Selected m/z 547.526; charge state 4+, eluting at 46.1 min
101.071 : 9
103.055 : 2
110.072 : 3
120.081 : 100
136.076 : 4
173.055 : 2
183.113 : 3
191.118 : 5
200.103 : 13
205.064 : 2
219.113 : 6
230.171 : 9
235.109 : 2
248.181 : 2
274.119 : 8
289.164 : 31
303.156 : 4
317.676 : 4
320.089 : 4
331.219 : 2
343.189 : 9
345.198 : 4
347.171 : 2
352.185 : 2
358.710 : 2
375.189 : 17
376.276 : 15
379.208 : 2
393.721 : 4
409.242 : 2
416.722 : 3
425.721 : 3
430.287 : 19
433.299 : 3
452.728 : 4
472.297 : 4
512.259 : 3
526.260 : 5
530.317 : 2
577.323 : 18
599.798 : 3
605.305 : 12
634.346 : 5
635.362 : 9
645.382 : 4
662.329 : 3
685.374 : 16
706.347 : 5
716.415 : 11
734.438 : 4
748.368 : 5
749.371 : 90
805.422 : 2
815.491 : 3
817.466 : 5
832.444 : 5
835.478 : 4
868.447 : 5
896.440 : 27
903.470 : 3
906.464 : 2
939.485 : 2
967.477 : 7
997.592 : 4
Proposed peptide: (tmt)-DPPHNNFFFFDGM(ox)K(tmt), probability 90%
Molecular formula: C97[13C]8H145N21[15N]2O26S
Cleavages seen: 5 of 13
Source protein: SUMO-activating enzyme subunit 1 (Sae1, Q6AXQ0)
Protein positions: 325-338
Organism: Rattus norvegicus
Residues the ladder does not order: P2-N6, F9-M13
Marked peaks:
| m/z | ion |
|---|---|
| 376.28 | y1 |
| 345.20 | b1 |
| 452.73 | b6 2+ |
| 526.26 | b7 2+ |
| 599.80 | b8 2+ |
| 320.09 | int(DGM(ox)) |
| 110.07 | imm H |
| 120.08 | imm F |
| 230.17 | cleaved tag |

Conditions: Organism(s): Rattus norvegicus. Experimental condition: material: adenohypophysis; multiplexed conditions: negative control and GnRH (gonadorelin) treated. Digestion of the proteins employed trypsin. Peptides were fragmented with HCD and the spectra were recorded on Q Exactive HF.